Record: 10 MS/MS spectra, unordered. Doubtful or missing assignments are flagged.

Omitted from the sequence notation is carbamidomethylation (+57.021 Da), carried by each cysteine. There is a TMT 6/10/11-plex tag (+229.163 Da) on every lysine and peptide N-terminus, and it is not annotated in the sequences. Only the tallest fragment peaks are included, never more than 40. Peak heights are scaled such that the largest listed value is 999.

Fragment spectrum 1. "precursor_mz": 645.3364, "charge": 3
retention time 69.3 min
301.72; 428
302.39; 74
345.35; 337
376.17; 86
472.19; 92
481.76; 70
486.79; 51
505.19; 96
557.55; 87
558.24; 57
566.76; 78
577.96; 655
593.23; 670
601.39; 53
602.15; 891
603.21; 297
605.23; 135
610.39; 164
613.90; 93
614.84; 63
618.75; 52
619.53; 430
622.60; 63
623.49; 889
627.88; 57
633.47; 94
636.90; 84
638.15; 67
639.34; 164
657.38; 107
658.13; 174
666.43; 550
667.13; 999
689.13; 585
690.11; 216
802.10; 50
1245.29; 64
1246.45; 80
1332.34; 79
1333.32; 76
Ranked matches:
- LEPSDGGSCISPEK - 99%
Calculated mass: 1932.9868 Da; Precursor mass error: +0.3 ppm; Backbone bonds with an ion: 7 of 13; Protein's organism: Mus musculus
Annotated peaks:
ion	m/z
b11 2+	667.13
y3	602.15
b10 2+	623.49
y4	689.13
y3 2+	301.72
y4 2+	345.35
y3 isotope	603.21
y4 isotope	690.11
b11-H2O 2+ or b11-NH3 2+	658.13
precursor-H2O 3+	639.34
y2	505.19
b2	472.19
b9-H2O 2+	557.55
y1	376.17
b9 2+	566.76
y6 2+	481.76
b8 2+	486.79

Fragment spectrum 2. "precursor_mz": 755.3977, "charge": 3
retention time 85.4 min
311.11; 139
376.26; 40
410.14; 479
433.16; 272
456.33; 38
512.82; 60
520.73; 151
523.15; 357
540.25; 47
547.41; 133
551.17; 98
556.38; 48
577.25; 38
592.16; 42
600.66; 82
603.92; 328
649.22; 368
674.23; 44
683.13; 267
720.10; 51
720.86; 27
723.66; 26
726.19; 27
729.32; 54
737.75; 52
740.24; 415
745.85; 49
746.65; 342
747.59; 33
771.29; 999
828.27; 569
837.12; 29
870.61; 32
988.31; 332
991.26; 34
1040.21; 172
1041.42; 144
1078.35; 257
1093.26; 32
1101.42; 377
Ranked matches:
- TSPAPDILSLPEDPCLGPR - 60%
Annotated peaks:
ion	m/z
b17-H2O 2+	988.31
b10-H2O 2+	603.92
b5	683.13
y9	1040.21
y9 2+	520.73
y3-H2O	311.11
b9-H2O 2+	547.41
b9 2+	556.38
y10 2+	577.25
b12 2+	726.19

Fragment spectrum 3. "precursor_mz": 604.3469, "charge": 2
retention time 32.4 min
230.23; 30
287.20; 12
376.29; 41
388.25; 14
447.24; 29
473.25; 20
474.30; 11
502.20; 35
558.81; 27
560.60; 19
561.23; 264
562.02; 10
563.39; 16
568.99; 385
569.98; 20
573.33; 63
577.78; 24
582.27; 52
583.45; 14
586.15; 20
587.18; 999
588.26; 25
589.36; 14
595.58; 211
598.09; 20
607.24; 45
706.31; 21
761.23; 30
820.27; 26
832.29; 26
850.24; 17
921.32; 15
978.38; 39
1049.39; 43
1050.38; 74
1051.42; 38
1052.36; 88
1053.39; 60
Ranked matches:
- GTNVCAK - 90%
Calculated mass: 1206.6796 Da; Precursor mass error: -0.3 ppm; Backbone bonds with an ion: 5 of 6; Protein's organism: Mus musculus
Annotated peaks:
ion	m/z
precursor-H2O 2+	595.58
a4	573.33
y3	607.24
y1	376.29
b3	502.20
b5	761.23
y2	447.24
b6	832.29
y5	820.27
y4	706.31

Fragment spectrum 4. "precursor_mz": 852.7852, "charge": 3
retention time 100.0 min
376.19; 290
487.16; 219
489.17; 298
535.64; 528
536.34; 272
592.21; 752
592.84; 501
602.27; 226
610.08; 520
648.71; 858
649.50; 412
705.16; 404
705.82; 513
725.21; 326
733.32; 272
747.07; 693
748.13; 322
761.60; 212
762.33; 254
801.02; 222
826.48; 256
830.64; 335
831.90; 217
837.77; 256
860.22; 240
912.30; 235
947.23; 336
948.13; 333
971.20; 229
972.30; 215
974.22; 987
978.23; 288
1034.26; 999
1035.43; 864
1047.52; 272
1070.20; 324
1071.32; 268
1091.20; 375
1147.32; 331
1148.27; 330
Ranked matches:
- QEPDNTGVLLLLSSIHFQCR - 99%
Calculated mass: 2555.3369 Da; Precursor mass error: -1.2 ppm; Backbone bonds with an ion: 11 of 19; Protein's organism: Mus musculus
Annotated peaks:
ion	m/z
y8	1034.26
b16 2+	974.22
b10 2+	648.71
y5	747.07
y4	610.08
b11 2+	705.82
y7	947.23
y9	1147.32
b8	1070.20
y5 isotope	748.13
b17 2+	1047.52
b8 isotope	1071.32
b12 2+	762.33
y6	860.22
b7	971.20
b2	487.16

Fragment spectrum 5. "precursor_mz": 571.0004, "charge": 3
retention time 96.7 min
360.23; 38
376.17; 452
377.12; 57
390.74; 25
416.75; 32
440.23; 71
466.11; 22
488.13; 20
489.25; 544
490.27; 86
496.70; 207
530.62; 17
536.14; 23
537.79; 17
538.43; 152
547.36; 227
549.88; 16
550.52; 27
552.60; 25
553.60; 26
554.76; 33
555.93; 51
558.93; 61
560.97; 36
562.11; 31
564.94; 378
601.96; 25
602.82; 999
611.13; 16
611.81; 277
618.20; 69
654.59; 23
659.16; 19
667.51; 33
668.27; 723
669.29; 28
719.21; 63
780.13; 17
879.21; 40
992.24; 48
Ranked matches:
- YQCVVLTEIK - 99%
Calculated mass: 1709.9792 Da; Precursor mass error: +0.1 ppm; Backbone bonds with an ion: 6 of 9; Protein's organism: Mus musculus
Annotated peaks:
ion	m/z
b8-H2O 2+	602.82
b9 2+	668.27
y2	489.25
y1	376.17
precursor-H2O 3+	564.94
b8 2+	611.81
b7 2+	547.36
b6 2+	496.70
b7-H2O 2+	538.43
y2 isotope	490.27
b5 2+	440.23
y3	618.20
y4	719.21
y1 isotope	377.12
b6	992.24
b5	879.21
y4 2+	360.23
y5 2+	416.75
y6 2+	466.11
b4	780.13

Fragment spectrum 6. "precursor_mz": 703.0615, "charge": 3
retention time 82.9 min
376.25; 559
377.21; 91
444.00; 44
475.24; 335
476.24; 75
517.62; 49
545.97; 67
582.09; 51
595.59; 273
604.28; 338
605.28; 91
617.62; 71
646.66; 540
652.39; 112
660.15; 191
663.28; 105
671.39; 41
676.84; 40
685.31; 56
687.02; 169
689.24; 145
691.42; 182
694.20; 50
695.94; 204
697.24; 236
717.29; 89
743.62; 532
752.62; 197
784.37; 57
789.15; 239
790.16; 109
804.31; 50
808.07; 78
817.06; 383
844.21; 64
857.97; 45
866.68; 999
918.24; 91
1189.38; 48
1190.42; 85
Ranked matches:
- DTTLEPFGVNSLEVK - 99%
Calculated mass: 2106.1614 Da; Precursor mass error: +0.6 ppm; Backbone bonds with an ion: 9 of 14; Protein's organism: Mus musculus
Annotated peaks:
ion	m/z
b14 2+	866.68
y1	376.25
b12-H2O 2+	743.62
b13 2+	817.06
y3	604.28
y2	475.24
b9 2+	595.59
b5	789.15
precursor-H2O 3+	697.24
b11 2+	695.94
b12 2+	752.62
b4	660.15
b11-H2O 2+	687.02
b10 2+	652.39
b5 isotope	790.16
y6	918.24
y1 isotope	377.21
y3 isotope	605.28
y4	717.29
y2 isotope	476.24
b8 2+	545.97
y5	804.31
b9	1189.38

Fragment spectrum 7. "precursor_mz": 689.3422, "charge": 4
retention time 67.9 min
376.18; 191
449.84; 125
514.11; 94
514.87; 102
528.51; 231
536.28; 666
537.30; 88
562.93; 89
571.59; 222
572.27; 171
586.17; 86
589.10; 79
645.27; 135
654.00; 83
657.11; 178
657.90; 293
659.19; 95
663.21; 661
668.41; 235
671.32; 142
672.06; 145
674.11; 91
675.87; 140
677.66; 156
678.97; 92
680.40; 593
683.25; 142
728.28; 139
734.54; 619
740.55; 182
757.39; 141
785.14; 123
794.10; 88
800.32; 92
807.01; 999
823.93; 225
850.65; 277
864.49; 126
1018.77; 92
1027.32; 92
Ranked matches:
- CPVAQLEQDDQVSPSSTFCK - 99%
Calculated mass: 2753.3406 Da; Precursor mass error: -0.3 ppm; Backbone bonds with an ion: 10 of 19; Protein's organism: Mus musculus
Annotated peaks:
ion	m/z
b12 2+	807.01
y2	536.28
b13 2+	850.65
y1	376.18
b4	657.11
y3	683.25
b11 2+ or a5	757.39
y13 2+	864.49
b5	785.14
b7 or b17-H2O 2+	1027.32
y12 2+	800.32
y2 isotope	537.30
b3	586.17

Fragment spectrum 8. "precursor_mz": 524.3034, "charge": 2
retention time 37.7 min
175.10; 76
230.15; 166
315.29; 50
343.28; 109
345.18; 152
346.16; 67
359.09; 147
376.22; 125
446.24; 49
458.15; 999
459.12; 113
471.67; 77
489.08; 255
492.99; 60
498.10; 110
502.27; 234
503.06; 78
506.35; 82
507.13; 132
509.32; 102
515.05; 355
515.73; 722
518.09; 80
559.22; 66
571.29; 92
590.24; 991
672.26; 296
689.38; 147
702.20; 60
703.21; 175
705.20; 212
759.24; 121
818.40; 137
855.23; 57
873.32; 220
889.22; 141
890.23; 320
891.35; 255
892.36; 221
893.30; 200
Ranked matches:
- LDLTSNR - 95%
Calculated mass: 1046.5923 Da; Precursor mass error: -0.1 ppm; Backbone bonds with an ion: 6 of 6
Annotated peaks:
ion	m/z
b2	458.15
y5	590.24
precursor-H2O 2+	515.05
b4	672.26
b6	873.32
y6	705.20
y4-H2O 2+	230.15
y3-NH3	359.09
b5	759.24
b3	571.29
y1	175.10
b6-H2O	855.23
a1	315.29

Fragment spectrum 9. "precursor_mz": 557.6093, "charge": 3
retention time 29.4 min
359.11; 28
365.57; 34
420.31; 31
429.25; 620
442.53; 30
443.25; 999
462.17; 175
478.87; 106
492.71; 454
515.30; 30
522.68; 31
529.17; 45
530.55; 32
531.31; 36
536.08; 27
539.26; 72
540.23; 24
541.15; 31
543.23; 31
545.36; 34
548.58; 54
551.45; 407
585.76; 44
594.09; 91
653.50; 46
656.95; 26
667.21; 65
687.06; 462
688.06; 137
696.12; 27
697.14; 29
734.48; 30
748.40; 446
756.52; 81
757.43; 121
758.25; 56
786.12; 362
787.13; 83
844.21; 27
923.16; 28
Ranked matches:
- YSGGPGHVEGYYR - 99%
Calculated mass: 1669.8052 Da; Precursor mass error: +0.5 ppm; Backbone bonds with an ion: 6 of 12; Protein's organism: Mus musculus
Annotated peaks:
ion	m/z
b7 2+	443.25
y5	687.06
b8 2+	492.71
b6 or b12 2+	748.40
precursor-H2O 3+	551.45
y6	786.12
y7 2+ or b2-H2O	462.17
y5 isotope	688.06
b4	594.09
y6 isotope	787.13
y9 2+	539.26
b11 2+	667.21
b10 2+	585.76
y7	923.16

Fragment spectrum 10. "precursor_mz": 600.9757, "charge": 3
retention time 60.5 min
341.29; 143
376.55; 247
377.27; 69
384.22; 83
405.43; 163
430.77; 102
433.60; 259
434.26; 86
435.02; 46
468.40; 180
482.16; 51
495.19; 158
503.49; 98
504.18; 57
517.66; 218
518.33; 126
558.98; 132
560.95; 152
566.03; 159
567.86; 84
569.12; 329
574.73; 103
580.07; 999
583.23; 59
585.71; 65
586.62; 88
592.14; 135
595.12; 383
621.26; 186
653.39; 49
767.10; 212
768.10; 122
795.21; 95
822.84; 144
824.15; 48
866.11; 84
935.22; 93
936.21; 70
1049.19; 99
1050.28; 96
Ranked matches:
- AGHWAGGPAPGQFYR - 99%
Calculated mass: 1799.9059 Da; Precursor mass error: -0.3 ppm; Backbone bonds with an ion: 7 of 14; Protein's organism: Mus musculus
Annotated peaks:
ion	m/z
b7 2+	433.60
b5 2+	376.55
b9 2+	517.66
y6	767.10
y8 2+	468.40
b10 2+	566.03
b3	495.19
y11 2+	560.95
b4 2+	341.29
y6 isotope	768.10
y10	1049.19
y8	935.22
b7	866.11
y6 2+	384.22
y8 isotope	936.21
b11-H2O 2+	585.71
b8 2+	482.16

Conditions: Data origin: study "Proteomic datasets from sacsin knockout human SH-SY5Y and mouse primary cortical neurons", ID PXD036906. The sample was sourced from Mus musculus. The peptides result from digestion with trypsin. Precursors were fragmented using CID. Fragment masses are of low resolution, good to about 0.5 m/z.